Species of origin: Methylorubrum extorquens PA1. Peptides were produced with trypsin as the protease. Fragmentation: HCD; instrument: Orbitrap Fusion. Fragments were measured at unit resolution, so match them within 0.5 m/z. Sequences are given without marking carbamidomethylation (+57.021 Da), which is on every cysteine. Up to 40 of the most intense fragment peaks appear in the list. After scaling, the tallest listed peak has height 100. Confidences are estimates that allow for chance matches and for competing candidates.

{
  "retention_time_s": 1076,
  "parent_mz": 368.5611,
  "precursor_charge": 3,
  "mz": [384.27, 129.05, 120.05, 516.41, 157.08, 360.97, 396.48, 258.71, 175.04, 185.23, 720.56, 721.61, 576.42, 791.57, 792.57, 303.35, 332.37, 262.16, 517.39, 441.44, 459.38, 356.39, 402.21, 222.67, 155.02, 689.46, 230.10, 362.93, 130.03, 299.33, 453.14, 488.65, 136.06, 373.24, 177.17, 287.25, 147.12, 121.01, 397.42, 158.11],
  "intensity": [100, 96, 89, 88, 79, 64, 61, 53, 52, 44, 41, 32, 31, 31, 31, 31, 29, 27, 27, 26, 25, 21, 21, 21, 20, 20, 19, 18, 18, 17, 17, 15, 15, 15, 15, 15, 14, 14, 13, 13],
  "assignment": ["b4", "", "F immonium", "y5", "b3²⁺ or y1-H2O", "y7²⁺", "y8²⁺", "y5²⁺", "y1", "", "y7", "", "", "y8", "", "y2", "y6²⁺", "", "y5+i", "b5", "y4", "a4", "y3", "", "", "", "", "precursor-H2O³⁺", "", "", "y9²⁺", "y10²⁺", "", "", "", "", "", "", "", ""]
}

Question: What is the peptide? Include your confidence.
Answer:
1. KALAGFGGVKR, probability 0.99

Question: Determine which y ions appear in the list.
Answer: y1, y2, y3, y4, y5, y6, y7, y8, y9 and y10.

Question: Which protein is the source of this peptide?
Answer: UDP-N-acetylmuramate--L-alanine ligase (murC, A9VWV4), residues 310 to 320.

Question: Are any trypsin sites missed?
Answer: The chain stayed uncut after K1 and K10, which makes 2.